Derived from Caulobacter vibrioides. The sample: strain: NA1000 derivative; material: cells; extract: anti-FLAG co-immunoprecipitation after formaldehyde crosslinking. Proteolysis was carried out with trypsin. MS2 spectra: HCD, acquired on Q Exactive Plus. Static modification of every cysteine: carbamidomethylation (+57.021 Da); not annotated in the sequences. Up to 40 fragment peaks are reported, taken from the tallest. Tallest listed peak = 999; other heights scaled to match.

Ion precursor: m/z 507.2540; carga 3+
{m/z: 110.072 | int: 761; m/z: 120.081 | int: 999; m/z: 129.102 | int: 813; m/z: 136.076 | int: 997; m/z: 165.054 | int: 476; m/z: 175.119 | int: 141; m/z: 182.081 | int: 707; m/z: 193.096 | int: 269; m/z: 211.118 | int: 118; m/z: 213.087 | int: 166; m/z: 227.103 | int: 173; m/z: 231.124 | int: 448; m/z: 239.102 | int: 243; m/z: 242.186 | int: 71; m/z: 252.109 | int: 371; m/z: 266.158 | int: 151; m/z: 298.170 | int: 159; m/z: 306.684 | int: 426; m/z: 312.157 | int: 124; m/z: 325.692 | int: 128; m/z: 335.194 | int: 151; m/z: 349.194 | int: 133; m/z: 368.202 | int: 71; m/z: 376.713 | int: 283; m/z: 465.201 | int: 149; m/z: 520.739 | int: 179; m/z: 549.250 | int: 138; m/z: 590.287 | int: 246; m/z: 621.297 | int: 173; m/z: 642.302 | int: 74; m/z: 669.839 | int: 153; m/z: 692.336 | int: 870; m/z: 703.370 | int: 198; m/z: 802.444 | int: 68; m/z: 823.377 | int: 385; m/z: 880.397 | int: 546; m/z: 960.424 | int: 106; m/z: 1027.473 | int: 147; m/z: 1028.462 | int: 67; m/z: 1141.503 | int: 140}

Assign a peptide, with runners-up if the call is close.
LKHNFGMARPEGY (very high)

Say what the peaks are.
{"y1": 182.08, "y2": 239.10, "y4": 465.20, "y5": 621.30, "y6": 692.34, "y7": 823.38, "y8": 880.40, "y9": 1027.47, "y10": 1141.50, "b2": 242.19, "b6(2+)": 349.19, "b12(2+)": 669.84, "internal PE": 227.10, "internal HN": 252.11, "imm(H)": 110.07, "imm(F)": 120.08, "imm(Y)": 136.08}

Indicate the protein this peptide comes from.
Acetyl-coenzyme A carboxylase carboxyl transferase subunit alpha (accA, B8H2N7), residues 126 to 138.

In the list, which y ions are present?
y1, y2, y4, y5, y6, y7, y8, y9 and y10.